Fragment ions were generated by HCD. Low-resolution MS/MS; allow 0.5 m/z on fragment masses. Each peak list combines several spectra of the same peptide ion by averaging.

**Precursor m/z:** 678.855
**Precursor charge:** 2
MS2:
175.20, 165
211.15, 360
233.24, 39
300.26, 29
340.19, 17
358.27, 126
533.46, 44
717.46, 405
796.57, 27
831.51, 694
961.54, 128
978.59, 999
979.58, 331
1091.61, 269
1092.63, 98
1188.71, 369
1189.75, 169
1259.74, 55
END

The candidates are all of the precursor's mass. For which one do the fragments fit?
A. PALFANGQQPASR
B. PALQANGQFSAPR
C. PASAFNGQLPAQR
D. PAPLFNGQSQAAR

D, sequence PAPLFNGQSQAAR.

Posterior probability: 0.99
Matched peaks:
y1 175.20
y7 717.46
y8 831.51
y9 978.59
y10 1091.61
y11 1188.71
y12 1259.74
y3-NH3 300.26
y9-NH3 961.54
y9 iso1 979.58
y10 iso1 1092.63
y11 iso1 1189.75